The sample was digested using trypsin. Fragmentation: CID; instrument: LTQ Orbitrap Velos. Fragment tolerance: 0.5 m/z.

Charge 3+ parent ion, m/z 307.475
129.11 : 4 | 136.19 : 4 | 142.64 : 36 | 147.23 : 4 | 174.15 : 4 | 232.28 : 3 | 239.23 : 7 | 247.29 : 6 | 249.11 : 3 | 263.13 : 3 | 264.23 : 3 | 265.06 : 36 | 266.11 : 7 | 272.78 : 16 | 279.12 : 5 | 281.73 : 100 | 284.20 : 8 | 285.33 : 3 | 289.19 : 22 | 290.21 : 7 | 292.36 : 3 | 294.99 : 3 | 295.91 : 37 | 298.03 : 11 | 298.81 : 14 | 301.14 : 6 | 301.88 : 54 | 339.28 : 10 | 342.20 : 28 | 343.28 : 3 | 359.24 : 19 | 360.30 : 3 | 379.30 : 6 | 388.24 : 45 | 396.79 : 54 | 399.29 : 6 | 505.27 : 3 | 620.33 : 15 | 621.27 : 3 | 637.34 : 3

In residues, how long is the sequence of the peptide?
It contains 7 residues.

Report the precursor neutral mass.
Neutral mass: 919.403 Da; formula: (m/z − 1.00728) × 3.

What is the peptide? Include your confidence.
KDDYDHK - confident, 99%

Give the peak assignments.
| m/z | ion |
|---|---|
| 136.19 | Imm-Y |
| 142.64 | y2++ |
| 147.23 | y1 |
| 265.06 | y6+++ |
| 272.78 | y4-H2O++ |
| 281.73 | y4++ |
| 284.20 | y2 |
| 301.88 | p-H2O+++ |
| 339.28 | y5++ |
| 342.20 | b3-NH3 |
| 359.24 | b3 |
| 360.30 | b3 isotope |
| 396.79 | y6++ |
| 399.29 | y3 |
| 620.33 | b5-NH3 |
| 621.27 | b5-NH3 isotope |
| 637.34 | b5 |

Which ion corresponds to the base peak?
The ion y4++ accounts for m/z 281.73: the last 4 residues (YDHK), charge 2+.

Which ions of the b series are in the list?
b3 and b5.

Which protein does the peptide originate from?
Cytochrome bc complex cytochrome b subunit (FQA18_17555, A0A558G1D6), residues 6 to 12.